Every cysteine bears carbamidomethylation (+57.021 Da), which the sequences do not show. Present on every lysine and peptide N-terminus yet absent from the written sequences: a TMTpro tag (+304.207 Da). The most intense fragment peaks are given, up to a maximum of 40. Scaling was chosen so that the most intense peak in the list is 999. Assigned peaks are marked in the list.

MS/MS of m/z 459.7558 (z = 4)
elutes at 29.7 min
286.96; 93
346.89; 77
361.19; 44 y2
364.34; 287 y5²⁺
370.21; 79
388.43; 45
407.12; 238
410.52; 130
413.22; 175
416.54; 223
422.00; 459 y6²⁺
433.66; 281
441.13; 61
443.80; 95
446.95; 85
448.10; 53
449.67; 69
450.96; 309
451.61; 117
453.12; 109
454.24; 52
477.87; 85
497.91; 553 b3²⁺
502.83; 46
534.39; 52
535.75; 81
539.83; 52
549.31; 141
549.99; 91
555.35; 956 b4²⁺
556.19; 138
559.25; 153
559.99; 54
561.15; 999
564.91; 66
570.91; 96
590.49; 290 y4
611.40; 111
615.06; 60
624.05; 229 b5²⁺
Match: QKEDHQTWR, probable, 95%
Elemental formula: C68[13C]14H128N20[15N]4O23
Precursor error: +0.3 ppm
Organism: Mus musculus
Measured neutral mass: 1834.994 Da
Order not shown by the fragments: Q1-E3, Q6-T7, W8-R9

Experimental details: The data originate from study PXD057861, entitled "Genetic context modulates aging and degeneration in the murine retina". Material from Mus musculus was analysed. Sample details: material: retina; mixed conditions: nine mouse strains at 4, 12 and 18 months, both sexes, plus pooled carrier channel. The proteins had been digested by trypsin. Spectra from Orbitrap Eclipse, fragmentation method CID. Fragment m/z values are accurate only to about 0.5.